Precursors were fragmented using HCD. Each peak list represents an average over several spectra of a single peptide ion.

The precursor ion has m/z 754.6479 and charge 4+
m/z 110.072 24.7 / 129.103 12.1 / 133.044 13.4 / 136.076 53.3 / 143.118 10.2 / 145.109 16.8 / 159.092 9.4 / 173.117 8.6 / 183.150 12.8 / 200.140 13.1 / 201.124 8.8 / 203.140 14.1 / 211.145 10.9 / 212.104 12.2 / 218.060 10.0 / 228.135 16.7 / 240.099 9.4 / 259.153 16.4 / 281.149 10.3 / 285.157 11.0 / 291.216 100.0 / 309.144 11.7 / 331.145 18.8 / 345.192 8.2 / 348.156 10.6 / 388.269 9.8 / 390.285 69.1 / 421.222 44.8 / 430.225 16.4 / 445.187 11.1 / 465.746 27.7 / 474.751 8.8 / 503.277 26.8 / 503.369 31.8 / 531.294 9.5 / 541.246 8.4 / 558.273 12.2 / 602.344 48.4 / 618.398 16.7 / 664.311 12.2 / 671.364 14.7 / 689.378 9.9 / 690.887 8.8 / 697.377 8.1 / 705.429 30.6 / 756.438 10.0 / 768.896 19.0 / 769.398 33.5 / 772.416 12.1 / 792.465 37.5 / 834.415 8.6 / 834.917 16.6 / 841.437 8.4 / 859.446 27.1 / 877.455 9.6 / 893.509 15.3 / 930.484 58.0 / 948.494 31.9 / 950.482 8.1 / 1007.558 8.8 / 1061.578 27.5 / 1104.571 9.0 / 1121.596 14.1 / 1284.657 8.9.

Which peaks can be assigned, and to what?
291.216 [y1] | 390.285 [y2] | 930.484 [b8-H2O] | 136.076 [imm. Y] | 602.344 [b4] | 792.465 [y6] | 948.494 [b8] | 503.369 [y3] | 705.429 [y5] | 1061.578 [b9] | 859.446 [b7-H2O] | 503.277 [b3] | 331.145 [int LC[Carbamidomethyl]G] | 145.109 [whole tag] | 618.398 [y4] | 228.135 [int LN] | 259.153 [b1] | 893.509 [y7] | 671.364 [b5-H2O] | 1121.596 [y9] | 133.044 [imm. C(cam)] | 200.140 [int LN-CO] | 772.416 [b6-H2O] | 445.187 [int C[Carbamidomethyl]GLN] | 285.157 [int GLN] | 218.060 [int C[Carbamidomethyl]G] | 689.378 [b5] | 877.455 [b7] | 1104.571 [y9-NH3] | 1284.657 [y10] | 1007.558 [y8]

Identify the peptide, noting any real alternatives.
[iTRAQ4plex]-NPFVSTSALLC[Carbamidomethyl]GLNLYNNTSSDIVK[iTRAQ4plex]
How sure: very strong

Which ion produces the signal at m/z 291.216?
The ion observed at m/z 291.216 is y1. It represents the last residue (K), charge 1+.

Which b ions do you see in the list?
b1, b3, b4, b5, b7, b8 and b9.